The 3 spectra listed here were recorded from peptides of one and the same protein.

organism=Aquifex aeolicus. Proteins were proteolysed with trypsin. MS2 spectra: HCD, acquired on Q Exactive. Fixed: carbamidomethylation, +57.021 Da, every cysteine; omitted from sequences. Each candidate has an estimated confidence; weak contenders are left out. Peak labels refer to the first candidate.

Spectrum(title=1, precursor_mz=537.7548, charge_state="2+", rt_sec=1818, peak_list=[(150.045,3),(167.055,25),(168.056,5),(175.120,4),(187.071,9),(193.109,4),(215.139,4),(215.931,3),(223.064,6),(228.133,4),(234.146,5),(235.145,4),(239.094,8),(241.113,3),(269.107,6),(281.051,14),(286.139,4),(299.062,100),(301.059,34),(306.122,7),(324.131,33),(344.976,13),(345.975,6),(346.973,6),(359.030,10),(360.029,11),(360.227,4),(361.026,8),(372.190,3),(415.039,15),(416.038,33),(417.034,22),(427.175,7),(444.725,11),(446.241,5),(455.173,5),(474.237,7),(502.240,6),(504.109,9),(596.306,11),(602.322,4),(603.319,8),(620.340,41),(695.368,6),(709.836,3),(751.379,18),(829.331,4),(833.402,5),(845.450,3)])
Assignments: b2 187.071 | b3-H2O 306.122 | b3 324.131 | y4 360.227 | a4 427.175 | y8 2+ 444.725 | b4 455.173 | internal PYGGV 474.237 | y9 2+ 502.240 | y6-NH3 603.319 | y6 620.340 | y7 751.379 | b8 829.331
Likeliest peptide: ADHMPYGGVK
Confidence: 0.99

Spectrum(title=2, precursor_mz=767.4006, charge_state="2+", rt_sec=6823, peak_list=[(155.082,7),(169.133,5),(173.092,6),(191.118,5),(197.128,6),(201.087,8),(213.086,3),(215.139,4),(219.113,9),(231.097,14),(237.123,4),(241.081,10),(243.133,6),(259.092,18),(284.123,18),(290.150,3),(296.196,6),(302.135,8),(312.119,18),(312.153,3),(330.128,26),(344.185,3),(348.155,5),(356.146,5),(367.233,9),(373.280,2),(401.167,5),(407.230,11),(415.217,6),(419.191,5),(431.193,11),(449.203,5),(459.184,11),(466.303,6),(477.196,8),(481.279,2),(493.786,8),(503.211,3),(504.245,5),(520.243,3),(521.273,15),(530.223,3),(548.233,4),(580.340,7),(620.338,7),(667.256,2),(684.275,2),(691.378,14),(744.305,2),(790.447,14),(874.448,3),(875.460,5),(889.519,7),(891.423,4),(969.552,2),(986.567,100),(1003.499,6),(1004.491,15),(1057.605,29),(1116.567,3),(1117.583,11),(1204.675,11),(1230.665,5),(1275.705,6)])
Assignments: internal PV-CO 169.133 | internal EA-CO 173.092 | internal AF-CO 191.118 | internal PV 197.128 | internal EA 201.087 | internal AF 219.113 | a2 231.097 | b2-H2O 241.081 | b2 259.092 | internal AFA 290.150 | internal PVV 296.196 | a3 302.135 | b3-H2O 312.119 | b3 330.128 | internal EAF 348.155 | internal APVV 367.233 | y3 407.230 | internal EAFA 419.191 | a4 449.203 | b4-H2O 459.184 | internal PVVAV 466.303 | b4 477.196 | y9 2+ 493.786 | y4-NH3 504.245 | a5 520.243 | y4 521.273 | b5-H2O 530.223 | b5 548.233 | y5 620.338 | y6 691.378 | y7 790.447 | y8 889.519 | y9-NH3 969.552 | y9 986.567 | y10 1057.605 | y11 1204.675 | y12 1275.705
Likeliest peptide: EEAFAPVVAVNPYK
Confidence: 0.99

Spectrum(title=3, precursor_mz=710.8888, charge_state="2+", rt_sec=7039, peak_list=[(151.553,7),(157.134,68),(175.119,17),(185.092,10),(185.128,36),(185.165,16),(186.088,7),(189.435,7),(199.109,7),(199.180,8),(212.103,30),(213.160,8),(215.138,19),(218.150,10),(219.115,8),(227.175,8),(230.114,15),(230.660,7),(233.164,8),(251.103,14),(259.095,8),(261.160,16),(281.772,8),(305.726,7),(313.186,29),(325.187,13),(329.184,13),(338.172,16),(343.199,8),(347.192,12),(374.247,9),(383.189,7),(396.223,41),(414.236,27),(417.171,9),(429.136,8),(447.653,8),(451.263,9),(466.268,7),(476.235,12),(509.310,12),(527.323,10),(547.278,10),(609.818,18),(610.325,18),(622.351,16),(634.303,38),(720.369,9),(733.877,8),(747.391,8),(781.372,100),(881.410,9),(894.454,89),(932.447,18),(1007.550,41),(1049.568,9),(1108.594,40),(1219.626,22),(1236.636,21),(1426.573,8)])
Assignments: a2 157.134 | b2 185.128 | internal LI-CO 199.180 | internal QT-H2O 212.103 | internal TL 215.138 | y2 218.150 | internal LI 227.175 | internal QT 230.114 | internal IF-CO 233.164 | internal EE 259.095 | internal IF 261.160 | b3 313.186 | internal IQT-H2O 325.187 | y3-H2O 329.184 | internal IQT 343.199 | y3 347.192 | b4-H2O 396.223 | b4 414.236 | y4 476.235 | b5-H2O 509.310 | b5 527.323 | y5 547.278 | y11-H2O 2+ 609.818 | y11-H2O 2+ iso1 610.325 | y6 634.303 | y7 781.372 | y8 894.454 | y9 1007.550 | y10 1108.594 | y11-NH3 1219.626 | y11 1236.636
Likeliest peptide: AIQTLIFSAEEAK
Confidence: 0.99

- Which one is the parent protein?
  Aldehyde dehydrogenase (aldH1, O66573).

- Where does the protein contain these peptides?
  AIQTLIFSAEEAK (103-115), EEAFAPVVAVNPYK (377-390), ADHMPYGGVK (440-449).

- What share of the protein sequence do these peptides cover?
  8%, that is 37 of 476 residues.